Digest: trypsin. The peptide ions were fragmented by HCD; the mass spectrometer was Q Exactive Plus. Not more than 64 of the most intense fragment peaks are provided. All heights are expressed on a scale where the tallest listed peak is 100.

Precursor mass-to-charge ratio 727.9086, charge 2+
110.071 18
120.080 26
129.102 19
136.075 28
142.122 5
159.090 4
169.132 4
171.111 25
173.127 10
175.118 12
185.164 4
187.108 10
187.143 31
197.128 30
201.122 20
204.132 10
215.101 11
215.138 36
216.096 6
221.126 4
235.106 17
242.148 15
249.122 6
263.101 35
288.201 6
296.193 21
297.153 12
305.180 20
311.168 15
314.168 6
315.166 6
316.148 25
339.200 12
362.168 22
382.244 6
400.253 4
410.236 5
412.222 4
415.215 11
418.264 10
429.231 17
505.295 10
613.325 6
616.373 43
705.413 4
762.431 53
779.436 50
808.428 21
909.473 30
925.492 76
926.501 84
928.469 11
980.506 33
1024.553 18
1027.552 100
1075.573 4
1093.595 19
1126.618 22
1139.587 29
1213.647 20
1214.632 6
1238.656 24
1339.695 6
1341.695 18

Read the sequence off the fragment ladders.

Converting the precursor at m/z 727.9086 (2+) to neutral mass gives 1453.803 Da.

y series from the C-terminal end, starting value H2O + H+ (19.018):
y1 175.118: +156.100 = R
y2 288.201: +113.083 = L/I
y? 616.373: +328.172 = a gap that this step does not resolve
y? 779.436: +163.063 = Y
y? 926.501: +147.065 = F
y? 1027.552: +101.051 = T
y? 1126.618: +99.066 = V
y? 1213.647: +87.029 = S
y? 1341.695: +128.048 = a gap, perhaps Q, or A + G
From: last y ion; to: whole peptide (MH+); difference: 113.11 = L/I

Start at 1.007 (a proton) and follow the b series from the N-terminus:
b2 171.111: +170.104 = a gap, perhaps A + V, or G + L/I
b3 242.148: +71.037 = A

Joining the ladders at b 171.111 and y 1341.695: 56.99 = G

Sequence with mass gaps: LGASVTFY[gap 328.172]LR. L is written for L/I.

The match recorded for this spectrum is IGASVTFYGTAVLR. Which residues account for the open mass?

GTAV accounts for the 328.172 gap (calc. 328.175).
Its calculated mass is 1453.793 Da, and the precursor gives 1453.803.

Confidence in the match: 90%
Interpreted peaks:
Imm-F: 120.080
Imm-Y: 136.075
b2: 171.111
y1: 175.118
internal GAS: 216.096
b3: 242.148
y2: 288.201
b4-18: 311.168
internal GASV: 315.166
b5-18: 410.236
y6: 616.373
y7: 779.436
y8-17: 909.473
y8: 926.501
y9: 1027.552
y10: 1126.618
y11: 1213.647
y13: 1341.695